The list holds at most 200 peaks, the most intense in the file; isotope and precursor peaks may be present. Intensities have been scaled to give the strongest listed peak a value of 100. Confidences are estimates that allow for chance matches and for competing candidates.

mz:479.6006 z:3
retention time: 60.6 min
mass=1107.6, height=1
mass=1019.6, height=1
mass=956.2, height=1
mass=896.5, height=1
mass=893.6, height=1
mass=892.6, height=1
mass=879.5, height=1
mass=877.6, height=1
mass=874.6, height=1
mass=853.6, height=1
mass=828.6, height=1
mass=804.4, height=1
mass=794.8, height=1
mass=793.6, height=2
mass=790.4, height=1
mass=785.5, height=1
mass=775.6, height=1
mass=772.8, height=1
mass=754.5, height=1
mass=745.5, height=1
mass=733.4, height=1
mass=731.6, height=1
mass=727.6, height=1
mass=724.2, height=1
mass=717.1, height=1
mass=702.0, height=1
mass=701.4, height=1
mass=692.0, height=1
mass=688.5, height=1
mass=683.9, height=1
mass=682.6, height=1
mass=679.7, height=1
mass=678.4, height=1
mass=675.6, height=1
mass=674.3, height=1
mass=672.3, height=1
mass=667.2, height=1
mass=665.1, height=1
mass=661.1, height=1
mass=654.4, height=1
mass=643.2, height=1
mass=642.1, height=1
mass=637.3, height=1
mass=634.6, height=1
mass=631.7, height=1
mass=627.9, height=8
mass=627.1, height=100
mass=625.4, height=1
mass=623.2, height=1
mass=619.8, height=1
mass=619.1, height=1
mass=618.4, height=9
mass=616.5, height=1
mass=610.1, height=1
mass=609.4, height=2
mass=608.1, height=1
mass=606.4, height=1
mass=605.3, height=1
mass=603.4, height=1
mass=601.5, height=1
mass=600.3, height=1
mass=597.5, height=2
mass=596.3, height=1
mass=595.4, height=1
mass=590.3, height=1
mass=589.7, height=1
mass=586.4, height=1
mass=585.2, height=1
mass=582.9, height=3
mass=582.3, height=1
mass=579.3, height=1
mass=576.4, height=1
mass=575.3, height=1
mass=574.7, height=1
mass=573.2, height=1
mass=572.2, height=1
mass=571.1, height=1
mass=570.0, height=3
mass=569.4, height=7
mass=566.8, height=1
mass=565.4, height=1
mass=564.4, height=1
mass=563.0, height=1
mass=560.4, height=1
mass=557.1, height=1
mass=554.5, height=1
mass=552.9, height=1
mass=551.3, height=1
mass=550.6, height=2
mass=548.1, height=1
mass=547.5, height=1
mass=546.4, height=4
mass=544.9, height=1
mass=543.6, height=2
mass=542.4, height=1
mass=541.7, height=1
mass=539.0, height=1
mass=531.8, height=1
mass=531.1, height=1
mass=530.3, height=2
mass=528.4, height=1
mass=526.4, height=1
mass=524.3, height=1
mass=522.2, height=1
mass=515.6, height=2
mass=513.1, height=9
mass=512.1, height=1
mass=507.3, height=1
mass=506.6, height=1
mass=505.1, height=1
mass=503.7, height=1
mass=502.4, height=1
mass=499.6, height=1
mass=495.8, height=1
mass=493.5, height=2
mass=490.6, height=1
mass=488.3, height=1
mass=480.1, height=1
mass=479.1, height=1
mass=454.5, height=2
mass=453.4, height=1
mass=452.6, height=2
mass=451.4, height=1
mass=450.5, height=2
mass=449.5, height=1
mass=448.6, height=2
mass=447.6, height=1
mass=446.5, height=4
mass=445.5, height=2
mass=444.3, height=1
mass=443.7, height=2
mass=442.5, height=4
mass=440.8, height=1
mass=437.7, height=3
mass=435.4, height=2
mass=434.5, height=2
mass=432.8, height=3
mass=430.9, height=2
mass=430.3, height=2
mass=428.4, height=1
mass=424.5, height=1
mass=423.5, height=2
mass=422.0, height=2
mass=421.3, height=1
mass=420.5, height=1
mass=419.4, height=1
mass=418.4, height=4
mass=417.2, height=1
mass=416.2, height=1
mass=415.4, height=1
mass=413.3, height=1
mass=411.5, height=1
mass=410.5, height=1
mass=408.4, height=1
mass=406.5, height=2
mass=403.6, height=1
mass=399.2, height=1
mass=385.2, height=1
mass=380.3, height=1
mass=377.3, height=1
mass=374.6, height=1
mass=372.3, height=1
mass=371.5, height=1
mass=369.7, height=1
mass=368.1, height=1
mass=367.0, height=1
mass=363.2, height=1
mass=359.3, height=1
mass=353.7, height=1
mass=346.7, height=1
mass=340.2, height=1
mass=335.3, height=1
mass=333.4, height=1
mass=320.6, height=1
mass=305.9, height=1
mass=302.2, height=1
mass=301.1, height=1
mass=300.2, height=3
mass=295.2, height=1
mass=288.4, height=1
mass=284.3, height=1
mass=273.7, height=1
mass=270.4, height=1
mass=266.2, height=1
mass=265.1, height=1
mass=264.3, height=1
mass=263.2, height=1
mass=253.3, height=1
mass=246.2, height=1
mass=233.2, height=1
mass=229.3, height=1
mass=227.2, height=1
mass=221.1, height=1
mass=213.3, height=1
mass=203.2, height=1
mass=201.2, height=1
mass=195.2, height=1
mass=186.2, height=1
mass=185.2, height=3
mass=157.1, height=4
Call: AIDLAGVEHIRDK 0.98
Modifications: none
Formula: C62H105N19O20
Monoisotopic mass: 1435.7783 Da
Explained intensity: 41%
Stretches of unproven order: A1-I2, A5-I10, R11-K13
Assignments: 157.1 [a2] | 185.2 [b2] | 300.2 [b3] | 418.4 [y3] | 419.4 [y3 iso1] | 513.1 [y9²⁺] | 569.4 [y10²⁺] | 627.1 [y11²⁺]

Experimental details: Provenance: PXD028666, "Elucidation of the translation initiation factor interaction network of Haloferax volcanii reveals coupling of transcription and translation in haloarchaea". The sample was sourced from Haloferax volcanii. Recorded for this sample: material: cytoplasmic extract, nickel affinity eluate; extract: His6-tag co-affinity isolation, tryptic digest. Digestion was done with trypsin. For these measurements the instrument was LTQ Orbitrap Velos and fragmentation was done by CID. Low-resolution MS/MS; allow 0.5 m/z on fragment masses.